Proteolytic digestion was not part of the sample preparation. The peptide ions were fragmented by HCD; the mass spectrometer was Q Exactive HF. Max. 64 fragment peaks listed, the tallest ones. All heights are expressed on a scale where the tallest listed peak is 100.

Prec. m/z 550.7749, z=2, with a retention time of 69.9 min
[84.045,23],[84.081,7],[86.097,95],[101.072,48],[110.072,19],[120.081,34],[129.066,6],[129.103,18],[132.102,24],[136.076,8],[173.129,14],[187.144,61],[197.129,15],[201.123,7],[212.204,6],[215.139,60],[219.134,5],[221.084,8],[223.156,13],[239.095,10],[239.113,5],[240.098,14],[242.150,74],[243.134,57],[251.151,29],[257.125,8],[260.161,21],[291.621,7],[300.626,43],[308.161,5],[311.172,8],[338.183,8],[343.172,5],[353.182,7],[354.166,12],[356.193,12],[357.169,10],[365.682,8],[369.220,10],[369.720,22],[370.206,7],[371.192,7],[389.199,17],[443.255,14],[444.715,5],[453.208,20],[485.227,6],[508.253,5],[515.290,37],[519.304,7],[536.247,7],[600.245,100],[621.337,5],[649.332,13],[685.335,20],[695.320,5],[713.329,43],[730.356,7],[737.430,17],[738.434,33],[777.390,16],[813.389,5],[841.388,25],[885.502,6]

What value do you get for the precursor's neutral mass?
Neutral mass: 1099.535 Da; formula: (m/z − 1.00728) × 2.

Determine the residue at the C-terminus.
It is leucine or isoleucine (L/I).

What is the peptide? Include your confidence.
{"HLSDM[Oxidation]LQQL": "99%"}

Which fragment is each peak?
132.10,y1
260.16,y2
251.15,b2
338.18,b3
453.21,b4
600.25,b5
300.63,b5 2+
713.33,b6
357.17,b6 2+
841.39,b7
485.23,b8 2+
242.15,y2-H2O
243.13,y2-NH3
370.21,y3-H2O
371.19,y3-NH3
536.25,b5-CH4SO
291.62,b5-H2O 2+
649.33,b6-CH4SO
695.32,b6-H2O
777.39,b7-CH4SO
223.16,a2
685.34,a6
813.39,a7
173.13,int(LS-CO)
201.12,int(LS)
257.13,int(QQ)
84.05,imm. Q-NH3
86.10,imm. L/I
101.07,imm. Q
110.07,imm. H

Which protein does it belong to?
Serine/threonine-protein kinase PLK1 (PLK1, P53350), residues 373 to 381.

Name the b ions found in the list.
b2, b3, b4, b5, b6, b7 and b8.